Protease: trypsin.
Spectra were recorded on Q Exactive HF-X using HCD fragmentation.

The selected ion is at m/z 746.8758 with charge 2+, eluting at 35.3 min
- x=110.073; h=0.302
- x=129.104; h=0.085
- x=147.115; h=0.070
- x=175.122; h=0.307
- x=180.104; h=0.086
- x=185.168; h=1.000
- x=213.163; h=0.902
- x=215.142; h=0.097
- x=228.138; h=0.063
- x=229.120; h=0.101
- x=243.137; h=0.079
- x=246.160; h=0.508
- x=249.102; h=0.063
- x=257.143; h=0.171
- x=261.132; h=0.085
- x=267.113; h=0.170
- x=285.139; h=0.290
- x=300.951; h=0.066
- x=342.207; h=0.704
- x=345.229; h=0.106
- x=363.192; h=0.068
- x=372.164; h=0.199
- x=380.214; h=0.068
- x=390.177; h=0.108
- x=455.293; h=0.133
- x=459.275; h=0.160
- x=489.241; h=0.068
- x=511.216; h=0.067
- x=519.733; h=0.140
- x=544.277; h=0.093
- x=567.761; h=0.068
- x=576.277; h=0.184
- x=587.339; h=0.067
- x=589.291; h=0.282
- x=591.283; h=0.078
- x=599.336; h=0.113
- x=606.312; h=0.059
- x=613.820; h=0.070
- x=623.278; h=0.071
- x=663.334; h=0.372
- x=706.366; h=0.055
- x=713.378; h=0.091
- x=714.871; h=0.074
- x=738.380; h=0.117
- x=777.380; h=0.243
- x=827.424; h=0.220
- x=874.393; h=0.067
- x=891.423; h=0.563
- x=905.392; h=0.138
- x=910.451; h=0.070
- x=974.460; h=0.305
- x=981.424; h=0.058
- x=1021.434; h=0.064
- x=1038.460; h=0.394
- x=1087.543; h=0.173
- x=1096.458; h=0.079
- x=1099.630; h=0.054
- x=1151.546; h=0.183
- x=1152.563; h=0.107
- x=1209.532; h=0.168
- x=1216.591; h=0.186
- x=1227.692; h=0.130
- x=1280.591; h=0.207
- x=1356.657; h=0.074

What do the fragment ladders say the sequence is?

Converting the precursor at m/z 746.8758 (2+) to neutral mass gives 1491.737 Da.

y series, read from the C-terminus, beginning at water plus a proton (19.018):
y1 175.122: +156.104 = R
y2 246.160: +71.038 = A
y3 345.229: +99.069 = V
y4 459.275: +114.046 = N
y5 606.312: +147.037 = M(+15.99)
y6 663.334: +57.022 = G
y7 777.380: +114.046 = N
y8 891.423: +114.043 = N
y9 1038.460: +147.037 = M(+15.99)
y10 1151.546: +113.086 = L/I
y11 1280.591: +129.045 = E
The last y ion falls 212.15 short of MH+, which corresponds to a gap that may be L/I + V (this step gives no order)

b series, read from the N-terminus, starting from a proton (1.007):
b2 213.163: +212.156 = a gap that may be L/I + V (this step gives no order)
b3 342.207: +129.044 = E
b4 455.293: +113.086 = L/I

Sequence with mass gaps: <212.156>ELM[Oxidation]NNGM[Oxidation]NVAR. L = Leu or Ile.

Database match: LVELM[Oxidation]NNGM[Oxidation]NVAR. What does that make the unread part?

- LV: calculated 212.152, observed 212.156
The whole peptide comes to 1491.717 Da, against 1491.737 measured.

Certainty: confident, 99%
Marked peaks: a2+ 185.17, b2+ 213.16, b3+ 342.21, y8+ 891.42, y2+ 246.16, y9+ 1038.46, y6+ 663.33, y1+ 175.12, y9-CH4SO+ 974.46, y7+ 777.38, y8-CH4SO+ 827.42, y11+ 1280.59, ELM[Oxidation]-H2O internal 372.16, y11-CH4SO+ 1216.59, y10++ 576.28, y10+ 1151.55, y10-CH4SO+ 1087.54, y4+ 459.28, y9++ 519.73, b4+ 455.29, y6-CH4SO+ 599.34, ELM[Oxidation] internal 390.18, y3+ 345.23, VE internal 229.12, EL-CO internal 215.14, y10-CH4SO++ 544.28, y7-CH4SO+ 713.38, LM[Oxidation] internal 261.13, EL internal 243.14, VELM[Oxidation] internal 489.24, y10-NH3++ 567.76, y9-NH3++ 511.22, y8-NH3+ 874.39, y9-NH3+ 1021.43, y5+ 606.31